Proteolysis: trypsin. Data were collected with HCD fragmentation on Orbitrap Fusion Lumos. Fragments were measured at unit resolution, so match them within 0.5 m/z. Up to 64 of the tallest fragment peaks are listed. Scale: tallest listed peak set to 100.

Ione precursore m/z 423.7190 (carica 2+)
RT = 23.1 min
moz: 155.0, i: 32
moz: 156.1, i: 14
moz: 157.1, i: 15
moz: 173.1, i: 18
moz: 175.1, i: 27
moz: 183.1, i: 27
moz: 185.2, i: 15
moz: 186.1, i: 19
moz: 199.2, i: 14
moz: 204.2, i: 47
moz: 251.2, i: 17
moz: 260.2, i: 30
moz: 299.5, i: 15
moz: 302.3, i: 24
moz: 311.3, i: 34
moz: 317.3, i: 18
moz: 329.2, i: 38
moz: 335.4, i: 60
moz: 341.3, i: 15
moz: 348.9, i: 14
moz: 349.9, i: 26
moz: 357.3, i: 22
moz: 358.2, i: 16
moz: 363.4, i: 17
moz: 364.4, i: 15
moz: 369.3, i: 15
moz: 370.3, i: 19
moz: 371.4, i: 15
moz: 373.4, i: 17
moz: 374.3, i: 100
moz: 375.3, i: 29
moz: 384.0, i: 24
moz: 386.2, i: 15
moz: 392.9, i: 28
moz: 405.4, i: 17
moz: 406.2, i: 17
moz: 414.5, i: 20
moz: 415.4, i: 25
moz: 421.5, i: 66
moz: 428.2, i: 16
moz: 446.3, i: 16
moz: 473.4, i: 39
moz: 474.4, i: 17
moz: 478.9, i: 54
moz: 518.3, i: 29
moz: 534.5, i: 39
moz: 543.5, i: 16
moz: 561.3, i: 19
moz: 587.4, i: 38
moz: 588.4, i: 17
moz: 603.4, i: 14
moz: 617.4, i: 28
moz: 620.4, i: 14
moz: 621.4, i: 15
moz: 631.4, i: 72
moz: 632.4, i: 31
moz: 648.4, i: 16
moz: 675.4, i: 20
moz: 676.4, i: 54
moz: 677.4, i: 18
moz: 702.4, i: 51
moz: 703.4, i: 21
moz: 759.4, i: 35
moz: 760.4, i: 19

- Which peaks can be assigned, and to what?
  186.1 = y2-H2O | 204.2 = y2 | 260.2 = b3 | 317.3 = y3 | 374.3 = y4 | 375.3 = y4 isotope | 473.4 = y5 | 587.4 = y6 | 588.4 = y6 isotope | 702.4 = y7 | 703.4 = y7 isotope | 759.4 = y8 | 760.4 = y8 isotope

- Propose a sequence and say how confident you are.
  #1 SGDNVGLGK (confidence 99%)

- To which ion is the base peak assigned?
  The signal at m/z 374.3 corresponds to y4, namely the last 4 residues (GLGK), charge 1+.

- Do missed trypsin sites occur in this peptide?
  None.